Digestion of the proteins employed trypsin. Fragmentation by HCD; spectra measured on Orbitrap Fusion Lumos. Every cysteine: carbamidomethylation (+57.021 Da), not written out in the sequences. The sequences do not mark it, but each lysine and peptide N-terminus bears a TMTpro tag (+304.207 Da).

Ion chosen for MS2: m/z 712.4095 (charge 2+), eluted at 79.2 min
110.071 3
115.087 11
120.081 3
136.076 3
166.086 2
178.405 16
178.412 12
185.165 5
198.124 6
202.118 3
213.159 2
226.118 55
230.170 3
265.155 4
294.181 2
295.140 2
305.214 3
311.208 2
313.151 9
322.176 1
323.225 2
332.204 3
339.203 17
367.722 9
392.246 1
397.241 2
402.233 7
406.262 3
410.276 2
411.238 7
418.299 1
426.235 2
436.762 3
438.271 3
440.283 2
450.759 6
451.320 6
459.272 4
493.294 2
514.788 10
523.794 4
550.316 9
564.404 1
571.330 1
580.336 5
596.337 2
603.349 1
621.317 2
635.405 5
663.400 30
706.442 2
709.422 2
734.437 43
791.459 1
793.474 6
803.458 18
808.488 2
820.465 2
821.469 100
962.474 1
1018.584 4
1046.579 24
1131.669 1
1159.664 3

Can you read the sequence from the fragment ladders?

The precursor ion (m/z 712.4095, charge 2+) has a neutral mass of 1422.804 Da.

y series read C-terminus first; origin at water plus a proton (19.018):
y1 166.086: +147.068 = F
y2 265.155: +99.069 = V
y 603.349: +338.194 = a gap that this step does not resolve
What is left from the last y ion to MH+: 820.46 = a gap that this step does not resolve

Stepping through the b ions from the N-terminus, beginning from a proton (1.007):
b1 406.262: +405.255 = T with the terminal +304.21
b2 493.294: +87.032 = S
b3 550.316: +57.022 = G
b4 663.400: +113.084 = L/I
b5 734.437: +71.037 = A
b6 821.469: +87.032 = S
b8 1046.579: +225.110 = a mass that would fit P + Q
b9 1159.664: +113.085 = L/I
MH+ less water exceeds the last b ion by 246.14, corresponding to a mass that would fit F + V

Reading, N- to C-terminus: TSGLAS{225.110}LVF (unresolved stretches are given as masses). Any L could be I.

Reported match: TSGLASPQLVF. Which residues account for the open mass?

PQ accounts for the 225.110 gap (calc. 225.111).
Total: 1422.804 Da calculated, 1422.804 Da from the precursor.

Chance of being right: 0.99
Matched peaks:
  120.081 immonium F
  166.086 y(1)
  185.165 LV-CO internal
  198.124 PQ-CO internal
  213.159 LV internal
  226.118 PQ internal
  265.155 y(2)
  295.140 SPQ-H2O internal
  305.214 whole tag
  313.151 SPQ internal
  339.203 PQL internal
  406.262 b(1)
  426.235 SPQL internal
  438.271 PQLV internal
  493.294 b(2)
  550.316 b(3)
  603.349 y(5)
  635.405 a(4)
  663.400 b(4)
  706.442 a(5)
  734.437 b(5)
  793.474 a(6)
  803.458 b(6)-H2O
  821.469 b(6)
  1018.584 a(8)
  1046.579 b(8)
  1131.669 a(9)
  1159.664 b(9)